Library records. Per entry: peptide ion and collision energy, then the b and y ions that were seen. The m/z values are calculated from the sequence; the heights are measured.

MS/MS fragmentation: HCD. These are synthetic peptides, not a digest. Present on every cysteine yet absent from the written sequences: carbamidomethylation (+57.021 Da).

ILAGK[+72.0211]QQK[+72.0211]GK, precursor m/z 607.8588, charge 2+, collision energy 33
147.113 475 y1
204.134 305 y2
227.175 430 b2
404.250 161 y3
430.745 58 y6^2
494.775 84 y8^2
532.309 126 y4
551.317 68 y9^2
660.367 235 y5
917.505 524 y7
988.542 999 y8
1101.626 154 y9

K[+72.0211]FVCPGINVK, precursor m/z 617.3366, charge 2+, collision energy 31
147.113 252 y1
246.181 209 y2
348.192 420 b2
360.224 419 y3
447.260 930 b3
473.308 53 y4
530.330 159 y5
607.291 33 b4
627.382 999 y6

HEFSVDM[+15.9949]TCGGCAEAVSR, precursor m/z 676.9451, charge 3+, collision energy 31
175.119 439 y1
262.151 748 y2
267.109 691 b2
300.642 16 b5^2
358.156 144 b6^2
361.219 449 y3
414.177 160 b3
425.198 191 y8^2
431.674 329 b7^2
432.257 457 y4
453.709 46 y9^2
482.197 339 b8^2
501.209 290 b4
561.299 713 y5
600.278 363 b5
632.336 999 y6
715.279 77 y13^2
715.305 709 b6
792.367 20 y7
849.388 492 y8
862.340 385 b7
906.410 651 y9
963.388 250 b8
1066.440 9 y10
1180.440 89 b10
1237.461 41 b11

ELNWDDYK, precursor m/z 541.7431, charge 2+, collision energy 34
147.113 622 y1
243.134 143 b2
310.176 999 y2
357.177 36 b3
425.203 302 y3
540.230 599 y4
726.309 580 y5
840.352 665 y6
953.436 49 y7

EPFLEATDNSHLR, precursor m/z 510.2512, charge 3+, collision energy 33
175.119 973 y1
227.103 91 b2
256.651 89 y4^2
288.203 514 y2
313.672 201 y5^2
371.186 294 y6^2
421.709 731 y7^2
425.262 458 y3
457.228 659 y8^2
487.255 78 b4
512.294 513 y4
521.749 300 y9^2
578.291 171 y10^2
626.337 863 y5
741.364 938 y6
842.411 999 y7
913.449 862 y8
1042.491 455 y9

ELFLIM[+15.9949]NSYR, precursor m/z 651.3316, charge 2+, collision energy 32
175.119 999 y1
243.134 975 b2
338.182 195 y2
390.202 714 b3
425.214 174 y3
503.286 173 b4
530.268 89 y8^2
539.257 368 y4
686.293 712 y5
799.377 444 y6
912.461 269 y7
1059.529 392 y8

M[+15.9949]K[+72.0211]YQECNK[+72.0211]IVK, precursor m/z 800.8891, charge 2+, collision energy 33
147.113 440 y1
246.181 448 y2
348.159 999 b2
359.265 117 y3
511.222 742 b3
559.381 209 y4
673.424 150 y5

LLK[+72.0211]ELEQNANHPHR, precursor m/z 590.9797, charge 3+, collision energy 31
175.119 767 y1
227.175 498 b2
273.648 18 y4^2
330.670 28 y5^2
366.188 39 y6^2
409.231 999 y3
423.210 113 y7^2
427.292 215 b3
487.239 169 y8^2
546.290 252 y4
551.760 241 y9^2
556.303 124 b9^2
556.334 30 b4
608.302 336 y10^2
660.332 233 y5
672.824 525 y11^2
731.370 102 y6
772.882 615 y12^2
798.461 4 b6
798.910 31 b13^2
829.424 120 y13^2
845.413 216 y7
973.471 117 y8
1102.514 76 y9
1215.598 33 y10
1344.640 24 y11
1362.701 3 b11

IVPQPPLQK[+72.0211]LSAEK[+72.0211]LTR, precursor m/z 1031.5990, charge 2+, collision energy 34
175.119 128 y1
213.160 57 b2
310.213 15 b3
589.367 37 y4
764.441 52 y12^2
789.446 33 y6
812.967 999 y13^2
876.479 115 y7
989.563 60 y8
1189.679 78 y9
1317.737 58 y10
1430.821 37 y11
1527.874 107 y12
1624.927 259 y13
1850.038 24 y15

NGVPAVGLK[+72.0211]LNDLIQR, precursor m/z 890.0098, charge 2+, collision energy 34
172.072 504 b2
175.119 306 y1
271.140 481 b3
303.178 79 y2
368.193 33 b4
416.262 77 y3
529.346 236 y4
644.373 81 y5
754.943 148 y13^2
758.416 180 y6
871.500 311 y7
1071.616 297 y8
1184.700 122 y9
1241.721 808 y10
1340.790 204 y11
1411.827 65 y12
1508.880 999 y13

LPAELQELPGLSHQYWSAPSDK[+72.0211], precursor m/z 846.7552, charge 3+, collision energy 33
110.071 558 y1^2
211.144 672 b2
282.181 380 b3
411.224 999 b4
524.308 265 b5
652.366 193 b6
757.404 114 b14^2
781.409 607 b7
838.936 81 b15^2
894.493 335 b8
1129.042 76 y19^2

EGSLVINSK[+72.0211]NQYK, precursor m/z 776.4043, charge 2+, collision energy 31
147.113 186 y1
187.071 45 b2
274.103 450 b3
310.176 145 y2
387.187 292 b4
420.217 46 y6^2
438.235 71 y3
486.256 288 b5
533.780 13 y8^2
552.278 286 y4
599.340 12 b6
752.394 132 y5
800.415 20 b8
839.426 386 y6
953.469 741 y7
1066.553 999 y8
1165.621 567 y9

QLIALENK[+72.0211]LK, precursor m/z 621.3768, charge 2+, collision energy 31
147.113 507 y1
242.150 832 b2
260.197 499 y2
352.203 12 y5^2
355.234 228 b3
408.745 26 y6^2
426.271 26 b4
444.263 172 y7^2
460.313 157 y3
491.782 50 b8^2
574.356 276 y4
668.398 11 b6
703.398 576 y5
816.483 887 y6
887.520 999 y7
1000.604 596 y8
1113.688 11 y9

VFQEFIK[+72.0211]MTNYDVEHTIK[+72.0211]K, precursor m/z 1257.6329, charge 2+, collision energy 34
247.144 480 b2
347.229 898 y2
375.203 719 b3
504.245 803 b4
561.361 345 y4
651.314 606 b5
698.420 999 y5
827.462 549 y6
926.531 346 y7
1318.664 265 y10
1419.711 611 y11
1550.752 400 y12
1750.868 383 y13